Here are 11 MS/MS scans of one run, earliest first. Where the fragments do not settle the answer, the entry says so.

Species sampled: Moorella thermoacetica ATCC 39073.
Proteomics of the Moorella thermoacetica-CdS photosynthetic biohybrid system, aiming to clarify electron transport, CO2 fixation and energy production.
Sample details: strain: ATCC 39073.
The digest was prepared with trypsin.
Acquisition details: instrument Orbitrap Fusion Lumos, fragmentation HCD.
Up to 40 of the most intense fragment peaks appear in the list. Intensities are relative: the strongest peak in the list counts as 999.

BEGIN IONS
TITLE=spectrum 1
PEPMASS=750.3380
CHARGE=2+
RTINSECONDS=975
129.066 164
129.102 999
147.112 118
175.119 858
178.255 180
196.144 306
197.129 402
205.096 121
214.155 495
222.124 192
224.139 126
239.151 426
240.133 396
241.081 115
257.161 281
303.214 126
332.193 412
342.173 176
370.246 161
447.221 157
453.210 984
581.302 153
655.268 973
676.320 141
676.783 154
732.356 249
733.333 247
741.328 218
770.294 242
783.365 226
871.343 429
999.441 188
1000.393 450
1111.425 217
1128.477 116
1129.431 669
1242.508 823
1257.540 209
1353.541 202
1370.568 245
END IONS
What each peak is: y1 (175.119), y3 (453.210), y5 (655.268), y6 (770.294), y7 (871.343), y8 (1000.393), y9 (1129.431), y10 (1242.508), y11 (1370.568), b2 (257.161), b3 (370.246), y9-H2O (1111.425), y11-NH3 (1353.541), y11-H2O++ (676.783), b2-H2O (239.151), b2-NH3 (240.133), prec-NH3++ (741.328)
Call: KQIEETDSDYDR selected as M+1 (near certain, 99%)

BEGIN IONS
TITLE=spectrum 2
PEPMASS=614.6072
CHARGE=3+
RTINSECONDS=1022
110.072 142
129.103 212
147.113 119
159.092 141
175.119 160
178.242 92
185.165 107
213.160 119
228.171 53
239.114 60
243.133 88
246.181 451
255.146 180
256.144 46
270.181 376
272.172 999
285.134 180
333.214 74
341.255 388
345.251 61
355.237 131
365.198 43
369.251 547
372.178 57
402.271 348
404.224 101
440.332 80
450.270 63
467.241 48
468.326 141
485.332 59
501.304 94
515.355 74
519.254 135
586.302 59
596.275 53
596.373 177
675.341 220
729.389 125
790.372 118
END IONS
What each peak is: y1 (175.119), y3 (404.224), y4 (519.254), b5 (675.341), b6 (790.372), a2 (272.172), imm. H (110.072), imm. W (159.092)
Call: WIHTHDNM(+15.99)DGVDQTR selected as M+1 (very likely, 85%)

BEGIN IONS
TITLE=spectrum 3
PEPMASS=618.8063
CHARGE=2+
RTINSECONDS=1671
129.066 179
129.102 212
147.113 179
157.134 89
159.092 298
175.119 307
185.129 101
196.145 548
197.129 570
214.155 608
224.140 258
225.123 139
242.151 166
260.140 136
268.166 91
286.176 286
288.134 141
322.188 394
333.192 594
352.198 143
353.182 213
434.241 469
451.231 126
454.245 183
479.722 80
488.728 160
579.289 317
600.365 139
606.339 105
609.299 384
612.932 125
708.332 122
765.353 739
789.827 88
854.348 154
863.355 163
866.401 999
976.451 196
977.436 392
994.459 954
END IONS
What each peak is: y1 (175.119), y2 (322.188), y3 (451.231), y4 (579.289), y5 (708.332), y6 (765.353), y7 (866.401), y8 (994.459), b2 (242.151), y8-H2O (976.451), y8-NH3 (977.436), y8-H2O++ (488.728), b2-H2O (224.140), b2-NH3 (225.123), b3-H2O (352.198), b3-NH3 (353.182), a2 (214.155), prec-H2O++ (609.299)
Call: QIQTGEQEFR selected as M+1 (near certain, 99%)

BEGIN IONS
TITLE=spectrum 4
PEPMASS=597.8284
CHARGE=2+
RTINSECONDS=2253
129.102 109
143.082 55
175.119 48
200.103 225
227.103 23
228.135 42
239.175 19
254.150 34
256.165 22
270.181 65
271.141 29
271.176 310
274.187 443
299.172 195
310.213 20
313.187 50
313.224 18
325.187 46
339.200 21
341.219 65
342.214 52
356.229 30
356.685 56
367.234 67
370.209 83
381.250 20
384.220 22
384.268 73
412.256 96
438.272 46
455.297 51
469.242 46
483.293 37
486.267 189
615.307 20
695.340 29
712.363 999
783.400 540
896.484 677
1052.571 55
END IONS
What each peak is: y1 (175.119), y2 (274.187), y4 (486.267), y5 (615.307), y6 (712.363), y6++ (356.685), y7 (783.400), y8 (896.484), y10 (1052.571), b2 (143.082), b3 (200.103), b4 (299.172), b5 (412.256), b6 (483.293), y4-NH3 (469.242), y6-NH3 (695.340), a4 (271.176), a6 (455.297), internal PE (227.103), internal AGV (228.135), internal GVL (270.181), internal AGVL (341.219), internal VLAP (381.250)
Call: AAGVLAPEPDVR (near certain, 99%)

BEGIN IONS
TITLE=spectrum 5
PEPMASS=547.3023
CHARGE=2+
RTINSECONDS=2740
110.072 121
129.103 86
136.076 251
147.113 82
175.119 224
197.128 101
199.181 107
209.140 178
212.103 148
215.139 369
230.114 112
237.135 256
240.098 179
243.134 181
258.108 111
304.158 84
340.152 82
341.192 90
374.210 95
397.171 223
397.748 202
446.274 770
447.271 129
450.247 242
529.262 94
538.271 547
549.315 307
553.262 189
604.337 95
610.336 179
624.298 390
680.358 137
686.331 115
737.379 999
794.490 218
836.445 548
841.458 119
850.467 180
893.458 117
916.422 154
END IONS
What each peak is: y1 (147.113), y4 (553.262), y5 (624.298), y6 (737.379), y7 (850.467), b2 (243.134), y1-H2O (129.103), a2 (215.139), imm. Y (136.076)
Call: EIIIAYQDK selected as M+1 (near certain, 99%)

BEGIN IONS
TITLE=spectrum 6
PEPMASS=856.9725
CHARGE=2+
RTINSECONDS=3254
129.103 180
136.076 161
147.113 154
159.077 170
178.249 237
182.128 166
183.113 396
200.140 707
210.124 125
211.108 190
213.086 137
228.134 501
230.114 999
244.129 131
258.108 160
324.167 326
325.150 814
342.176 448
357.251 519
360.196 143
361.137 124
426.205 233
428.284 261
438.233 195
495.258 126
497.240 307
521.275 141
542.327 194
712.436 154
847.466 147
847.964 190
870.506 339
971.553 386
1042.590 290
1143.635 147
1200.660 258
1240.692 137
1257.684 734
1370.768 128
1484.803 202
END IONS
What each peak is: y1 (147.113), y3 (357.251), y4 (428.284), y5 (542.327), y7 (712.436), y9 (870.506), y10 (971.553), y11 (1042.590), y12 (1143.635), y13 (1200.660), y14 (1257.684), y15 (1370.768), y16 (1484.803), b2 (228.134), b3 (342.176), y1-H2O (129.103), b2-H2O (210.124), b2-NH3 (211.108), b3-H2O (324.167), b3-NH3 (325.150), b4-NH3 (438.233), b5-NH3 (495.258), a2 (200.140), prec-H2O++ (847.466), prec-NH3++ (847.964), internal GT (159.077), internal GTA (230.114)
Call: QVNLGGTATGTGLNAPLK selected as M+1 (near certain, 99%)

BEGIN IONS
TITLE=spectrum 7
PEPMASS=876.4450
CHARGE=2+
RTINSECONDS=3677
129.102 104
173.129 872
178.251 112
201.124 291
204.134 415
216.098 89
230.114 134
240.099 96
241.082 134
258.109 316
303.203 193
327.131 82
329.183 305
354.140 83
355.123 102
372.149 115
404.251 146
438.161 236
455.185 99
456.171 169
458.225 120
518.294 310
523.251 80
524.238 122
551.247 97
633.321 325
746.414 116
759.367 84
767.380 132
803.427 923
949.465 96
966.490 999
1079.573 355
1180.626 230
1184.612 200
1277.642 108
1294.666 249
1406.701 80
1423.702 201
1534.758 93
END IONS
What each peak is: y2 (204.134), y3 (303.203), y4 (404.251), y5 (518.294), y6 (633.321), y8 (803.427), y9 (966.490), y10 (1079.573), y11 (1180.626), y12 (1294.666), y13 (1423.702), b2 (201.124), b3 (329.183), b4 (458.225), b8 (949.465), y1-H2O (129.102), y12-NH3 (1277.642), y14-H2O++ (767.380), a2 (173.129), internal NT (216.098), internal QE-CO (230.114), internal QE-H2O (240.099), internal QE (258.109), internal QEN-H2O (354.140), internal QEN (372.149)
Call: TVQENTLYGLDNTVGK (near certain, 99%)

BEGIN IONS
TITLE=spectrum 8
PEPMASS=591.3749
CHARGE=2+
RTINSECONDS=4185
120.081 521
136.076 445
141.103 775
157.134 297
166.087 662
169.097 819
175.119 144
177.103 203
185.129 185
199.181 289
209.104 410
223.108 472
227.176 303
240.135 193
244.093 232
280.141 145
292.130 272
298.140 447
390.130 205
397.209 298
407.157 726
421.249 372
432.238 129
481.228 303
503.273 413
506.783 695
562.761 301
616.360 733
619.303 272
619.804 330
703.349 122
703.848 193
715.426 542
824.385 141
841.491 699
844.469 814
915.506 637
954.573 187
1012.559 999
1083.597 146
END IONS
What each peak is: y1 (175.119), y7 (841.491), y7++ (421.249), y8 (954.573), b2 (227.176), a2 (199.181)
Call: LILPQVQTLR selected as M+1 (toss-up, 60%)

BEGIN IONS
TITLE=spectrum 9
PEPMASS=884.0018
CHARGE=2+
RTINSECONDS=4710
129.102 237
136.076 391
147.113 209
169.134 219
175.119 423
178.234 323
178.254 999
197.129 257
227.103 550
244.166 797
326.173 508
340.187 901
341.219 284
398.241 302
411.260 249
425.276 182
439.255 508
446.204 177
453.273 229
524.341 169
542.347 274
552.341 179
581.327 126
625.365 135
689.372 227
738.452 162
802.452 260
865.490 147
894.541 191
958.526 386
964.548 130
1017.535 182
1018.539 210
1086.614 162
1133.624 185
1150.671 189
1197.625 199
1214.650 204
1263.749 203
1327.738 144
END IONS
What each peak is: y1 (147.113), y2 (244.166), y7 (689.372), y8 (802.452), y10 (958.526), y11 (1086.614), y12 (1214.650), y13 (1327.738), b2 (197.129), b3 (326.173), b4 (439.255), b5 (552.341), b8 (865.490), b9 (964.548), y1-H2O (129.102), y7-CH4SO (625.365), y8-CH4SO (738.452), y10-CH4SO (894.541), y12-NH3 (1197.625), y13-CH4SO (1263.749), a2 (169.134), a4 (411.260), a5 (524.341), internal PEL (340.187), internal GVIA (341.219), internal QGVI (398.241), internal PELI (453.273), internal PELIQ (581.327)
Call: VPELIQQGVIAGGM(+15.99)IPK selected as M+1 (near certain, 99%)

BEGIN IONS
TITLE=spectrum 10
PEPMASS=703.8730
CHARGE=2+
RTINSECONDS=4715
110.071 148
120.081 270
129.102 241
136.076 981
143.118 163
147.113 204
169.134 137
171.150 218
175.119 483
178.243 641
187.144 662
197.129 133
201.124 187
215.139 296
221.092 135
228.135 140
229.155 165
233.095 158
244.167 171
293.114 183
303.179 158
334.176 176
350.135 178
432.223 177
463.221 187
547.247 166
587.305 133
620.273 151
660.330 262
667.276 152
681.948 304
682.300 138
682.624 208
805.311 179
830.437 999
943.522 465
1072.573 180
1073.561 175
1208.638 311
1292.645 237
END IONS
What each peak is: y1 (175.119), y2 (303.179), y3 (432.223), y4 (547.247), y5 (660.330), y7 (830.437), y8 (943.522), y9 (1072.573), y11 (1292.645), b3 (334.176), b4 (463.221), a2 (143.118), internal GY (221.092), internal YE (293.114), internal GYE (350.135), imm. Y (136.076)
Call: IGYEIGLLDEQR selected as M+1 (near certain, 99%)

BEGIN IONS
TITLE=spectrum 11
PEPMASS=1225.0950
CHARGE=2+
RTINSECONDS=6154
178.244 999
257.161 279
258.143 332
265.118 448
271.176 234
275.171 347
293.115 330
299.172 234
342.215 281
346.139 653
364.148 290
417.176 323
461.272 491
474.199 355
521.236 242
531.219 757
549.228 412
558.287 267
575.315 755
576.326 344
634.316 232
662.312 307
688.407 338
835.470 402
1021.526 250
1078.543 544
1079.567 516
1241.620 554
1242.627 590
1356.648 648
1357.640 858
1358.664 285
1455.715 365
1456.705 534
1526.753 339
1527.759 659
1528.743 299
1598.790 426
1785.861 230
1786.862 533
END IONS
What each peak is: y2 (275.171), y4 (461.272), y5 (575.315), y6 (688.407), y7 (835.470), y9 (1021.526), y10 (1078.543), y11 (1241.620), y12 (1356.648), y13 (1455.715), y14 (1526.753), y17 (1785.861), b2 (293.115), b3 (364.148), b6 (549.228), b7 (662.312), y2-H2O (257.161), y2-NH3 (258.143), y5-NH3 (558.287), b3-H2O (346.139), b4-H2O (417.176), b5-H2O (474.199), b6-H2O (531.219), a2 (265.118), a6 (521.236), a7 (634.316), internal AGGI (299.172), y11 M+1 (1242.627), y12 M+1 (1357.640), y14 M+1 (1527.759), y17 M+1 (1786.862)
Call: EYAAGGISTAAVDYGGEFINSVQK selected as M+2 (near certain, 99%)